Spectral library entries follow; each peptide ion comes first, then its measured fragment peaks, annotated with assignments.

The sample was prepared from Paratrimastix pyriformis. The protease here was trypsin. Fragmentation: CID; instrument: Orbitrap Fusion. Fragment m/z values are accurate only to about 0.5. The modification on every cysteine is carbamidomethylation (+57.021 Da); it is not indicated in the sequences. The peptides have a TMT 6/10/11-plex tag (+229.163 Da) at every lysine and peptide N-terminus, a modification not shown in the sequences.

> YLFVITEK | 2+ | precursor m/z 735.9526
230.3, 27
359.2, 2
365.3, 17 a1
376.3, 37 y1
377.2, 2 y1 isotope
392.2, 3
393.2, 59 b1
394.0, 4
462.3, 1
478.3, 13 a2
479.4, 1
487.3, 4 y2-H2O
505.3, 27 y2
506.3, 70 b2
507.5, 3 b2 isotope
562.4, 2
588.2, 2
605.2, 2
606.4, 75 y3
607.3, 6 y3 isotope
625.4, 14 a3
652.3, 1
653.4, 100 b3
654.4, 5 b3 isotope
657.1, 2
658.5, 8
704.9, 1
708.8, 2
713.0, 4
714.0, 14
715.2, 1
718.5, 5
719.5, 92 y4
723.6, 1
724.5, 7 a4
727.0, 21 prec-H2O²⁺
751.5, 3
752.5, 77 b4
800.5, 1
810.6, 1
817.8, 5
818.5, 60 y5
819.7, 5 y5 isotope
837.5, 4 a5
864.5, 1
865.5, 56 b5
866.8, 3
867.5, 1
922.5, 3
923.6, 1
947.7, 2
948.6, 4
964.6, 2
965.7, 89 y6
966.8, 22 y6 isotope
968.1, 2
1051.6, 2
1067.6, 2
1077.7, 10 b7-H2O
1078.8, 66 y7
1095.7, 17 b7
1096.6, 2 b7 isotope
1113.8, 7
1241.9, 21
1242.6, 3
1298.0, 2
1299.0, 3
1313.0, 9
1313.9, 12
1314.9, 4
1315.9, 74
1316.9, 22
1317.8, 3
1318.9, 2
Match confidence: firm, 99%